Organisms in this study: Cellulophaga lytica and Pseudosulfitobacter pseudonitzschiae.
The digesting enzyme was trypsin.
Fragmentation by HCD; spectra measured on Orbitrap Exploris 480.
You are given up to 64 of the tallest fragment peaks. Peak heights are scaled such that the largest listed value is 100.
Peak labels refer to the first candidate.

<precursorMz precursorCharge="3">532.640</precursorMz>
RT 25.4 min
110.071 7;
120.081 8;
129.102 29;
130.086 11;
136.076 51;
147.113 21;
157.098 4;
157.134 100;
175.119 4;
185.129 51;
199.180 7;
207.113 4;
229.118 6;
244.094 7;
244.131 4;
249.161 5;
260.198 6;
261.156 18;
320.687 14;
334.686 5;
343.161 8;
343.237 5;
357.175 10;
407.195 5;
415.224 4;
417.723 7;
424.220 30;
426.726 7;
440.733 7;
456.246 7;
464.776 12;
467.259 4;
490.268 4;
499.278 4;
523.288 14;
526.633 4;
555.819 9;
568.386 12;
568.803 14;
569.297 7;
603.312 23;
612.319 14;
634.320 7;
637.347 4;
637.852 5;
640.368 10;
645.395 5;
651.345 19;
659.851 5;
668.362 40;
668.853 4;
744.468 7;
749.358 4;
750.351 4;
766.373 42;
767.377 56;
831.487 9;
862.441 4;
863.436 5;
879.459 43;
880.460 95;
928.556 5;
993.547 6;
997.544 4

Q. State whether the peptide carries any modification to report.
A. No, none.

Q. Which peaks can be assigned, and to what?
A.
y1 +K: 147.113
y2 +L: 260.198
y6: 645.395
y7 +V: 744.468
y8 +S: 831.487
y9 +P: 928.556
y9 2+: 464.776
b6: 668.362
b6 2+: 334.686
b8 2+ +PS: 426.726
b11 2+ +VNA: 568.803
b12 2+ +S: 612.319
b13 2+ +I: 668.853
y1-H2O: 129.102
y1-NH3: 130.086
b6-NH3: 651.345
b8-H2O 2+: 417.723
b9-H2O 2+: 467.259
b12-H2O 2+: 603.312
b13-H2O 2+: 659.851
parent-H2O 3+: 526.633
imm H: 110.071
imm F: 120.081

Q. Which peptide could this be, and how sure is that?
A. GGLRFHPSVNASILK [high, 99%]
Probable second peptide in the scan: ALLDQVYNK (2+, m/z 532.29): b2 185.129, y2 261.156, y3 424.220, y4 523.288, b6 640.368, y6 766.373, y7 879.459